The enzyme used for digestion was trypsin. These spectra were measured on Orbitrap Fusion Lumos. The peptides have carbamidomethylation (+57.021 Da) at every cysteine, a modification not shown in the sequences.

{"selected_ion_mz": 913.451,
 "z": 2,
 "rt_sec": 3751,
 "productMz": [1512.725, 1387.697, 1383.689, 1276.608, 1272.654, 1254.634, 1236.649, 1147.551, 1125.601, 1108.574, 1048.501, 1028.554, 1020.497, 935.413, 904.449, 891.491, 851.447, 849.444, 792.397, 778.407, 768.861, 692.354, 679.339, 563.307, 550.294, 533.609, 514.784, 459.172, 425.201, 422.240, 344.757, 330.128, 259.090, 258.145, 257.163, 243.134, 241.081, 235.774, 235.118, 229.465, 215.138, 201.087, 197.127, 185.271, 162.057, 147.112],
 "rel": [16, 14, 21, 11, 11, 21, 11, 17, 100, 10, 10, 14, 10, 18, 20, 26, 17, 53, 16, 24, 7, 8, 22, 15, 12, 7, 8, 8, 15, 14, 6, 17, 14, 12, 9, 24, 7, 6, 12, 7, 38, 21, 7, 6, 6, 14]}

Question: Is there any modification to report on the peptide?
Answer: No modification to report.

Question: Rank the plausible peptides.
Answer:
- ELAEEEPHLVEQFQK | 99%

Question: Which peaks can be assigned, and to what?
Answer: 147.112 is y1, 201.087 is int(AE), 215.138 is a2, 235.118 is int(PH), 241.081 is int(EE-H2O), 243.134 is b2, 257.163 is y2-H2O, 258.145 is y2-NH3, 259.090 is int(EE), 330.128 is int(AEE), 422.240 is y3, 425.201 is b4-H2O, 459.172 is int(AEEE), 514.784 is y8++, 550.294 is y4, 563.307 is y9++, 679.339 is y5, 692.354 is y11++, 778.407 is y6, 792.397 is y13++, 891.491 is y7, 904.449 is precursor-H2O++, 935.413 is b8, 1020.497 is a9, 1028.554 is y8, 1048.501 is b9, 1108.574 is y9-NH3, 1125.601 is y9, 1147.551 is b10, 1236.649 is y10-H2O, 1254.634 is y10, 1276.608 is b11, 1383.689 is y11, 1512.725 is y12

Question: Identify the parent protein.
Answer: Peroxisomal biogenesis factor 19 (PEX19, P40855), residues 93 to 107.

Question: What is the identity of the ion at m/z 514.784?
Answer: The signal at m/z 514.784 is annotated y8++: the last 8 residues (HLVEQFQK), charge 2+.

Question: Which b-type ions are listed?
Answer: b2, b8, b9, b10 and b11.

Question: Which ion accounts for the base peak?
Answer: m/z: 1125.601 | Ion: y9 | Description: the last 9 residues (PHLVEQFQK), charge 1+